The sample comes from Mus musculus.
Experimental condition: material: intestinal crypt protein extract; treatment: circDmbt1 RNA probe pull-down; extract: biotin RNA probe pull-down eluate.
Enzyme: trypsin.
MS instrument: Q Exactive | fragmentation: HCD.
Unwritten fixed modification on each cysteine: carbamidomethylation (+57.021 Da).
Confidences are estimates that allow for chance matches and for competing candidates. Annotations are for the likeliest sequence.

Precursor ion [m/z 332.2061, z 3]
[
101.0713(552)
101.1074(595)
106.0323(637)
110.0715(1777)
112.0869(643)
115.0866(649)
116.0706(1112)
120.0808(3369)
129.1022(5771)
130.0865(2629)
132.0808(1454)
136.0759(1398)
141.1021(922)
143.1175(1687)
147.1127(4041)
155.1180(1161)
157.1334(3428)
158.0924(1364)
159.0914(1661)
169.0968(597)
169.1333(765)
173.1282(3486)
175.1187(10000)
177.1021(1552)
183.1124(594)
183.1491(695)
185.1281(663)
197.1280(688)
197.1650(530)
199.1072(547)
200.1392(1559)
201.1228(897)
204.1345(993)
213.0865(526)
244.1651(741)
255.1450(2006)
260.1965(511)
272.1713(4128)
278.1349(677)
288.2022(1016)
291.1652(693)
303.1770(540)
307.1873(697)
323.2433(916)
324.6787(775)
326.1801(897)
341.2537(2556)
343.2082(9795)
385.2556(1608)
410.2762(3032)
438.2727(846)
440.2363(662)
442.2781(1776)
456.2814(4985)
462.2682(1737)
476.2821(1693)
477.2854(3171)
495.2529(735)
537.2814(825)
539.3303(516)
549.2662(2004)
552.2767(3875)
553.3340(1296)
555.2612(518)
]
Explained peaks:
175.1187: y1
272.1713: y2
343.2082: y3
442.2781: y4
539.3303: y5
341.2537: b3
456.2814: b4
553.3340: b5
158.0924: y1-17
255.1450: y2-17
326.1801: y3-17
323.2433: b3-18
438.2727: b4-18
101.1074: a1
112.0869: R-17 immonium
Proposed sequence: KVIDPVAPR [99%]
PTMs: none
Explained intensity: 37%
Bond coverage: 6 of 8
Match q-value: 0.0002